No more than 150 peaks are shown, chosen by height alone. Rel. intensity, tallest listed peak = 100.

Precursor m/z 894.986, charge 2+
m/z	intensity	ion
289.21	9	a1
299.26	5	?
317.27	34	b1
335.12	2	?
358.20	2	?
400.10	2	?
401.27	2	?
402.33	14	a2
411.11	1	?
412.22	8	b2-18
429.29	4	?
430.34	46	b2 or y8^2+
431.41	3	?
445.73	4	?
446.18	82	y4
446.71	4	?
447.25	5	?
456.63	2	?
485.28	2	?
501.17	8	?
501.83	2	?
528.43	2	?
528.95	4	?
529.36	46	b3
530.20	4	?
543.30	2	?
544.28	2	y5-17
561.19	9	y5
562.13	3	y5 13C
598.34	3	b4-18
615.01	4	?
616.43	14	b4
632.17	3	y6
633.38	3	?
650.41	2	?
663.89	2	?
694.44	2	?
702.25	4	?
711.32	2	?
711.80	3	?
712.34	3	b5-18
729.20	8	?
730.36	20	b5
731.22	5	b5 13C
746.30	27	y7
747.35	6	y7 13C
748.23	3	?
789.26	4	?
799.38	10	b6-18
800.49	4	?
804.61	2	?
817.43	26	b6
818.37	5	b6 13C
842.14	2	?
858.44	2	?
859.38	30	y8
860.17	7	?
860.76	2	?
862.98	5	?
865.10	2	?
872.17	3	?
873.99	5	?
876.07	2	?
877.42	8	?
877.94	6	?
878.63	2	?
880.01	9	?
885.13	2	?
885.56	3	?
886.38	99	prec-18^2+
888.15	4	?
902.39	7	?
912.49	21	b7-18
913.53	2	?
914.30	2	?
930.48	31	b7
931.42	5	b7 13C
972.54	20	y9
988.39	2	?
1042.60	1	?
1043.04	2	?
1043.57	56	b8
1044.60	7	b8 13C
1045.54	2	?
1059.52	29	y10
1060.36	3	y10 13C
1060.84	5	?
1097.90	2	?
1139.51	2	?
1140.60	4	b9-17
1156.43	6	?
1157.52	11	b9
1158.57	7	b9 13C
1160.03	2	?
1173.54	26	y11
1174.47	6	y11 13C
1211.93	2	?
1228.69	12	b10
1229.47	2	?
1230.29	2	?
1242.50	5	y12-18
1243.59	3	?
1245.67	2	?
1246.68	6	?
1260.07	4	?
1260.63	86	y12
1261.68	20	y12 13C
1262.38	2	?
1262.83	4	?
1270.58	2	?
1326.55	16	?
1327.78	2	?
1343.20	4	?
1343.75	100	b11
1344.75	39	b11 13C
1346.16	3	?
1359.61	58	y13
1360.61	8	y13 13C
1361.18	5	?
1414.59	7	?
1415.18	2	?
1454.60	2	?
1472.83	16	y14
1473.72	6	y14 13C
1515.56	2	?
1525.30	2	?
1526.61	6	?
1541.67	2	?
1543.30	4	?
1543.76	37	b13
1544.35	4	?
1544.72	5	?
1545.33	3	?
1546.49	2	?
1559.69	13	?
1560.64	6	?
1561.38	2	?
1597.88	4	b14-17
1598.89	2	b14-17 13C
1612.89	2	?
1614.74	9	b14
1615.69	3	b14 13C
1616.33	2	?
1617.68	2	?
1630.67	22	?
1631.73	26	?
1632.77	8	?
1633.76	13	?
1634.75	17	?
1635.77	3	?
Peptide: (+229.16)-SIVSNSIINADAEAR
Posterior probability: 99%
Molecular formula: C72[13C]4H130N21[15N]O27; Share of listed intensity explained: 73%; Cleavages seen: 13 of 14; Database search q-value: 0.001; Measured neutral mass: 1787.957 Da

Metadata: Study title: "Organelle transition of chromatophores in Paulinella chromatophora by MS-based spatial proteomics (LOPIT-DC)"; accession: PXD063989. Derived from Paulinella chromatophora. Experimental condition: material: cells; channels: 10 differential centrifugation fractions plus whole cell lysate. Proteolysis was carried out with trypsin. These are CID spectra acquired on Orbitrap Fusion Lumos. Fragment m/z values are accurate only to about 0.5.